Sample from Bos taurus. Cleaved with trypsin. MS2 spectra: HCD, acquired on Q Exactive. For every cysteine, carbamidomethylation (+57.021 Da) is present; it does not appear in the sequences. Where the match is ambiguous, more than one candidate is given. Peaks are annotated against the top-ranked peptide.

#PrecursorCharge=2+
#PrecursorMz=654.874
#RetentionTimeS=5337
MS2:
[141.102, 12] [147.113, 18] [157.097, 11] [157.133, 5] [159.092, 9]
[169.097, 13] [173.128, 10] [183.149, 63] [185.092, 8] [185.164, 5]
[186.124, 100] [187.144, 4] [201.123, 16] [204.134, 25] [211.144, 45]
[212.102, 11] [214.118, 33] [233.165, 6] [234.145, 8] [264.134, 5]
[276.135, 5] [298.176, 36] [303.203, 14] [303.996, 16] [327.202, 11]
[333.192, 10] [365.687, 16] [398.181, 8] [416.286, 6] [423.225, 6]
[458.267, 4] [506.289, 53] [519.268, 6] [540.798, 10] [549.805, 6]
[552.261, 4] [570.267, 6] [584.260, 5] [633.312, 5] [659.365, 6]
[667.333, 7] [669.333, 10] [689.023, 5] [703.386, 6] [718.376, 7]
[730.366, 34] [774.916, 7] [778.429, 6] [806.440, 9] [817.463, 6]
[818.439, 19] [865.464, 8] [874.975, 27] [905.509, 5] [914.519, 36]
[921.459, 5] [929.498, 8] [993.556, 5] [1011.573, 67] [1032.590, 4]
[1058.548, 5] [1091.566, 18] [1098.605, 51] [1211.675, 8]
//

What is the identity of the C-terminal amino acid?
K = lysine.

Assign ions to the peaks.
147.11  y1
234.15  y2
817.46  y7
914.52  y8
1011.57  y9
506.29  y9++
1098.61  y10
549.81  y10++
211.14  b2
298.18  b3
993.56  y9-H2O
540.80  y10-H2O++
183.15  a2
157.10  int SP-CO
173.13  int LS-CO
185.09  int SP
201.12  int LS
423.23  int PPLD

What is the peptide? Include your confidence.
PLSPPLDEILSK (0.99)

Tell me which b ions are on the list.
b2 and b3.

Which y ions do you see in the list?
y1, y2, y7, y8, y9 and y10.

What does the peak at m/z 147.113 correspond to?
The peak at m/z 147.113 is the ion y1, which here means the last residue (K), charge 1+.